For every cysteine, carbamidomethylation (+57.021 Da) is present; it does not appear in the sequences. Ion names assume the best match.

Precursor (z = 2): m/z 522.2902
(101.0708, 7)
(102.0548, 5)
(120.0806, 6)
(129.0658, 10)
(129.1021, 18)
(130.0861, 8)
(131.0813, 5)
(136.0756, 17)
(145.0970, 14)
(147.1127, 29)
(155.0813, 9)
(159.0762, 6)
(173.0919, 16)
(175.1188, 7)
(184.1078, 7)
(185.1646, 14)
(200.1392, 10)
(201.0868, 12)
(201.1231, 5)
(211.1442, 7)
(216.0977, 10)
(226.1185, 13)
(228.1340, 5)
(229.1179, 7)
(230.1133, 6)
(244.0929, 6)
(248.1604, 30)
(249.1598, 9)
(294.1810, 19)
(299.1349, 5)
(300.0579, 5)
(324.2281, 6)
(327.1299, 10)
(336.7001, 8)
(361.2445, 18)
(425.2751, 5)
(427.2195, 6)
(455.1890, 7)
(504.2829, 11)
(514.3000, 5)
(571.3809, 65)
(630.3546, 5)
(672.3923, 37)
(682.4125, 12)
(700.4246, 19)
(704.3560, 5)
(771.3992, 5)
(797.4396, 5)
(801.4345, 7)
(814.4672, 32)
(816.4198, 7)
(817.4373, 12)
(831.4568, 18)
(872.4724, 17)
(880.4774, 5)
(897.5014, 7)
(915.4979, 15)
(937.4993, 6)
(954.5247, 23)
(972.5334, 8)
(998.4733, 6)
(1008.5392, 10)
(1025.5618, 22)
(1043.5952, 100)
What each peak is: {"y1 +K": 147.1127, "y2 +T": 248.1604, "y3 +I": 361.2445, "y5 +PI": 571.3809, "y6 +E": 700.4246, "y7 +N": 814.4672, "y9 +GT": 972.5334, "b2 +AG": 129.0658, "b3 +T": 230.1133, "y1-H2O": 129.1021, "y1-NH3": 130.0861, "y6-H2O": 682.4125, "y7-NH3": 797.4396, "y8-H2O": 897.5014, "y9-H2O": 954.5247, "b4-NH3": 327.1299, "b5-H2O": 455.1890, "a2": 101.0708, "internal PII": 324.2281, "internal PIIT": 425.2751, "E immonium": 102.0548}
Proposed peptides: {"AGTNEPIITK": 0.99}
Elemental formula: C45H78N12O16
Theoretical neutral mass: 1042.5659 Da
Precursor mass error: -0.0 ppm
Explained intensity: 39%
Bonds covered: 8 of 9

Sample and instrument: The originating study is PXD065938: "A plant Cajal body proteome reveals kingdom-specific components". Sample origin: Nicotiana benthamiana. Recorded for this sample: material: leaf nuclear fractions and isolated Cajal bodies; extract: fluorescence-activated sorted nuclei and particles, crosslink reversed; method: label-free, Orbitrap Exploris 480, top20 HCD; pooled peak list. Protein cleavage by trypsin. These are deconvoluted peaks, so an ion of higher charge, the precursor included, can appear at its 1+ m/z.